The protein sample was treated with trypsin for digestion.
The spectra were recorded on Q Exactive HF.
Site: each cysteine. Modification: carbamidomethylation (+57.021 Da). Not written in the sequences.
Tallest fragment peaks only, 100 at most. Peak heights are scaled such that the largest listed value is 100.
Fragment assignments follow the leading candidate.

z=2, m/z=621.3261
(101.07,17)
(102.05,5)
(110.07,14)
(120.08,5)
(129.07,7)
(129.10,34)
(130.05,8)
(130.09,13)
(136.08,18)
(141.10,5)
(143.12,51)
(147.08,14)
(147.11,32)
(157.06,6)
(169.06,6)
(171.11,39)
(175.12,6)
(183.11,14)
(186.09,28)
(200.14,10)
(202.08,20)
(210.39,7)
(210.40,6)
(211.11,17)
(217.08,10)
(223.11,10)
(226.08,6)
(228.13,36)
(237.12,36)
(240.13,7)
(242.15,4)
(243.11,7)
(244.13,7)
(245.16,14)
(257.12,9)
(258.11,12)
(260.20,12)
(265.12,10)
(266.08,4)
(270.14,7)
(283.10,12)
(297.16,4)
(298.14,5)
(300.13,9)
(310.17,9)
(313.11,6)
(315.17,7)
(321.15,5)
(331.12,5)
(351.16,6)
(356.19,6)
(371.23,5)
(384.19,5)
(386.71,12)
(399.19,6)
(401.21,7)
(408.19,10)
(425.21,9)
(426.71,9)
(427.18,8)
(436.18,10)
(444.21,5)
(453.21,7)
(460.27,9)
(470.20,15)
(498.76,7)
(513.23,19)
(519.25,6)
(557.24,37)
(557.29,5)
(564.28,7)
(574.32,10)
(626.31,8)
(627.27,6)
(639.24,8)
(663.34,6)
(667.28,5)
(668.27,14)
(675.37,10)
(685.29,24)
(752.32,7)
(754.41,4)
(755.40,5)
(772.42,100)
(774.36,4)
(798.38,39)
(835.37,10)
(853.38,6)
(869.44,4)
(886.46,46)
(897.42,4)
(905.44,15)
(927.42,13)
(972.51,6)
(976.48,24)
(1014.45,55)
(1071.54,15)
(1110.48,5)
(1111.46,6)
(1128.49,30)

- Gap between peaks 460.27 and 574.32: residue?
  The interval measures 114.05 and matches asparagine (N), residue mass 114.04.

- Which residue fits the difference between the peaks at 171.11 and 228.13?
  Here the gap is 57.02, a match for glycine (G) with its residue mass of 57.02.

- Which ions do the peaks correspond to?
  y1 +K 147.11
y2 +I 260.20
y4 +AE 460.27
y5 +N 574.32
y6 +T 675.37
y7 +P 772.42
y7^2 386.71
y8 +N 886.46
y10 +GQ 1071.54
b2 +GL 171.11
b3 +G 228.13
b4 +Q 356.19
y1-H2O 129.10
y1-NH3 130.09
y3-H2O 371.23
y5-NH3 557.29
y7-H2O 754.41
y7-NH3 755.40
y8-NH3 869.44
y9-H2O^2 498.76
b5-NH3 453.21
a2 143.12
a3 200.14
int. GQN 300.13
int. PTNA 384.19
int. PTNAE 513.23
int. PTNAEI 626.31
imm. Q 101.07
imm. E 102.05

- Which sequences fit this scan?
  GLGQNPTNAEIK
P(correct): 0.99